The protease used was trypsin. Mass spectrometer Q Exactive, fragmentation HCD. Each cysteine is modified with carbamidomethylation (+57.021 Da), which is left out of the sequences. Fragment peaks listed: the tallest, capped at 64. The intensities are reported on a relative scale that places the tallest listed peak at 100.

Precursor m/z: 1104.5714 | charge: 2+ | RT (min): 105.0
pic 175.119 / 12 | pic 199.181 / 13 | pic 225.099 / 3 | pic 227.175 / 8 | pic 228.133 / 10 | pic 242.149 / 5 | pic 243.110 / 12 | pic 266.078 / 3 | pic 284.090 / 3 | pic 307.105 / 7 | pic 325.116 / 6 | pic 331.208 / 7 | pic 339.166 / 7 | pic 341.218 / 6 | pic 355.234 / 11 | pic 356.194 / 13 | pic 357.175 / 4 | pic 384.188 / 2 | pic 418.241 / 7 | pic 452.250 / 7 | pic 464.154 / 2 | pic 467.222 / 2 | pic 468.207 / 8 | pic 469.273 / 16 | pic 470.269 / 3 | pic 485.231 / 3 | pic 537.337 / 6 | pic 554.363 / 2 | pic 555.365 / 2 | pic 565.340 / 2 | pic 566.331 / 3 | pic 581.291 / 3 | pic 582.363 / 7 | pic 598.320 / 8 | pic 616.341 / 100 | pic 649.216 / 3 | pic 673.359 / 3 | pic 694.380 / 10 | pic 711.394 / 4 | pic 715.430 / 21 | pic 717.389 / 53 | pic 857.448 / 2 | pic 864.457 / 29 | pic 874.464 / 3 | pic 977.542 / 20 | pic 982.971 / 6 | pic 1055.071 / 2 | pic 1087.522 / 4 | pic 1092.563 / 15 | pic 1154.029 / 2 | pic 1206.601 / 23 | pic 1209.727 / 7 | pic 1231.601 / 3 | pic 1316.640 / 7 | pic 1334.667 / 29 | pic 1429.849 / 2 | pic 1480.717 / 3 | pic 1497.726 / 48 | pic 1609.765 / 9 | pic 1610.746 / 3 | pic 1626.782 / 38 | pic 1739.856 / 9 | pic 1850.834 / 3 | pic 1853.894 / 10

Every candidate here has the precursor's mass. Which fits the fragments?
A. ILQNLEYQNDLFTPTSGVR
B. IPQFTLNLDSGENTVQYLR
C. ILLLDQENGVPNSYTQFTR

A. Match counts for b and y ions: 21 for A, 1 for B and 2 for C.

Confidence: 99%
Identified fragments: 175.12 -> y1, 199.18 -> a2, 227.18 -> b2, 228.13 -> NL internal, 242.15 -> LQ internal, 243.11 -> QN internal, 331.21 -> y3, 339.17 -> NLE-H2O internal, 355.23 -> b3, 356.19 -> LQN internal, 357.18 -> NLE internal, 418.24 -> y4, 452.25 -> b4-NH3, 469.27 -> b4, 485.23 -> QNLE internal, 554.36 -> a5, 565.34 -> b5-NH3, 582.36 -> b5, 598.32 -> y6-H2O, 616.34 -> y6, 694.38 -> b6-NH3, 711.39 -> b6, 717.39 -> y7, 857.45 -> b7-NH3, 864.46 -> y8, 874.46 -> b7, 977.54 -> y9, 982.97 -> y17-NH3++, 1092.56 -> y10, 1206.60 -> y11, 1231.60 -> b10, 1316.64 -> y12-H2O, 1334.67 -> y12, 1480.72 -> y13-NH3, 1497.73 -> y13, 1609.77 -> y14-NH3, 1626.78 -> y14, 1739.86 -> y15, 1853.89 -> y16